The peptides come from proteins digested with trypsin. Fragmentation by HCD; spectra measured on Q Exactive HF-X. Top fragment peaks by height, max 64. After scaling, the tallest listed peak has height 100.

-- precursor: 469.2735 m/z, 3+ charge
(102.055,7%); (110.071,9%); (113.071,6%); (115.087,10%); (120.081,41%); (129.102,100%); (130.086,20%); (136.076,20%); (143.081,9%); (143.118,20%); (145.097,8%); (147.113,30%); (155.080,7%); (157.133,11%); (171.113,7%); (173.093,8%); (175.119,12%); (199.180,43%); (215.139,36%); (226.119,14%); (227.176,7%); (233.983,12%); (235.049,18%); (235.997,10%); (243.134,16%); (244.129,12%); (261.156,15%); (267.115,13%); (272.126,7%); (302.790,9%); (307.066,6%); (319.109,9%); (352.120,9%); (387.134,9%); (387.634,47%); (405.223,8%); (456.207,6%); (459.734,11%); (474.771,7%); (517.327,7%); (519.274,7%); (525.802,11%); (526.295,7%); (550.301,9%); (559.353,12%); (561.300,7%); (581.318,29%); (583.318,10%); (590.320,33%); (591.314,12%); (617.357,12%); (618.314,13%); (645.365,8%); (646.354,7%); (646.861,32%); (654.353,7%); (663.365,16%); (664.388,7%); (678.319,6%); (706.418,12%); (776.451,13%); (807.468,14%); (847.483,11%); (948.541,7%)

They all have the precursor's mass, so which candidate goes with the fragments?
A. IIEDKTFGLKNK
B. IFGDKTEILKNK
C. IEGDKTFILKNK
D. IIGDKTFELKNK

(A)
For the b and y ions, the match counts are 9 for A, 4 for B, 4 for C and 5 for D.

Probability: 99%
Ion assignments: 147.113 [y1], 261.156 [y2], 559.353 [y5], 706.418 [y6], 807.468 [y7], 525.802 [y9++], 590.320 [y10++], 646.861 [y11++], 227.176 [b2], 129.102 [y1-H2O], 130.086 [y1-NH3], 244.129 [y2-NH3], 581.318 [b5-H2O], 199.180 [a2], 102.055 [E immonium], 120.081 [F immonium]